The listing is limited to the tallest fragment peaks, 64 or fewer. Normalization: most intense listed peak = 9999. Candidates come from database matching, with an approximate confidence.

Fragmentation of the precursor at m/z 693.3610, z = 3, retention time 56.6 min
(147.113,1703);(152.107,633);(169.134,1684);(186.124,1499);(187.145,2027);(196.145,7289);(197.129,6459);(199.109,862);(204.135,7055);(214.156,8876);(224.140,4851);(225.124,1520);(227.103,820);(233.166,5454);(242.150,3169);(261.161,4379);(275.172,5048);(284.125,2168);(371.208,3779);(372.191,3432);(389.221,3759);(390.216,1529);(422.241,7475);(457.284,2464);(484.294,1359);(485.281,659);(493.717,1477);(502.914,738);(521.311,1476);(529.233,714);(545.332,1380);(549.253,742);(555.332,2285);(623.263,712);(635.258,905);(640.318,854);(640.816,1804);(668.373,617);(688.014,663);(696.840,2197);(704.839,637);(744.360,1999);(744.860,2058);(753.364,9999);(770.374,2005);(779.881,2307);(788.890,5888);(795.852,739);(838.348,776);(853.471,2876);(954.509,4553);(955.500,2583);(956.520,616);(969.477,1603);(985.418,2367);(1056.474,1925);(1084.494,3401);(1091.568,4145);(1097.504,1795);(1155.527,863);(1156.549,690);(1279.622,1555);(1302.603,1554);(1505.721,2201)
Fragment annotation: 147.113: y1; 204.135: y2; 275.172: y3; 422.241: y4; 521.311: y5; 261.161: y5^2; 668.373: y6; 954.509: y9; 1091.568: y10; 1279.622: y12; 640.318: y12^2; 704.839: y13^2; 1505.721: y14; 753.364: y14^2; 788.890: y15^2; 242.150: b2; 389.221: b3; 186.124: y2-H2O; 744.360: y14-H2O^2; 744.860: y14-NH3^2; 779.881: y15-H2O^2; 224.140: b2-H2O; 225.124: b2-NH3; 371.208: b3-H2O; 372.191: b3-NH3; 484.294: b4-H2O; 485.281: b4-NH3; 555.332: b5-H2O; 696.840: b13-H2O^2; 770.374: b14-H2O^2; 214.156: a2; 199.109: int(PE-CO); 227.103: int(PE); 284.125: int(PEG)
Top hit: QLFIAPEGMHTGQFVFAGK
Confidence in the match: very strong
Modified residues: none; Molecular formula: C97H144N24O25S; Monoisotopic mass: 2077.0455 Da; Explained intensity: 65%; Bond coverage: 14 of 18; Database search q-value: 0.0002; Observed mass: 2077.061 Da

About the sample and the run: The biological source of the sample is Dictyostelium discoideum. The peptides result from digestion with trypsin. Run on Q Exactive, fragmented with HCD.